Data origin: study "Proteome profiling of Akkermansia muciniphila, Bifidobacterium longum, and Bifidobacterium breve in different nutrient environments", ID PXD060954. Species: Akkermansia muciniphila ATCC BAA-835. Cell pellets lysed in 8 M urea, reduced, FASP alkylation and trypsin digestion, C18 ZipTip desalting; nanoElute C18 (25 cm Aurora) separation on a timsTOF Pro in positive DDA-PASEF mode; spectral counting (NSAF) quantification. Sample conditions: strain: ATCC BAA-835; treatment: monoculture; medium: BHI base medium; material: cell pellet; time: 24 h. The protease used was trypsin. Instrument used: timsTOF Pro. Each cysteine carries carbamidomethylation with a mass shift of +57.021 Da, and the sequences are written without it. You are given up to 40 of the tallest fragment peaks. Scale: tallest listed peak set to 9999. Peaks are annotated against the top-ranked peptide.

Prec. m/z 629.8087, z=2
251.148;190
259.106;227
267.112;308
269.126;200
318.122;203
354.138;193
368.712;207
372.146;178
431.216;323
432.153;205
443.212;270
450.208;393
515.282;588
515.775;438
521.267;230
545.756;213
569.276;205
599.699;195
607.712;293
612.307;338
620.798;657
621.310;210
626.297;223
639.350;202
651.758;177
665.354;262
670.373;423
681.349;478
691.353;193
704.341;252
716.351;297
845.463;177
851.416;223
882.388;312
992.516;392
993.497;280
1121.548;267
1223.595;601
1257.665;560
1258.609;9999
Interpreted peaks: p-H2O++ = 620.798 | b6 = 681.349 | y4 = 450.208 | y9 = 992.516 | b2 = 267.112 | y10 = 1121.548 | p-NH3++ = 621.310 | b3 = 354.138 | y6 = 691.353
Candidate peptides:
1. HESTLLQGMDK 90%
Formula: C52H87N15O19S | Calculated mass: 1257.6023 Da | Explained intensity: 14% | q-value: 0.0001 | Protein: Transglutaminase-like domain-containing protein (Amuc_0769, B2UQ69) | Position in protein: 479-489 | Taxon: Akkermansia muciniphila | Precursor neutral mass: 1257.603 Da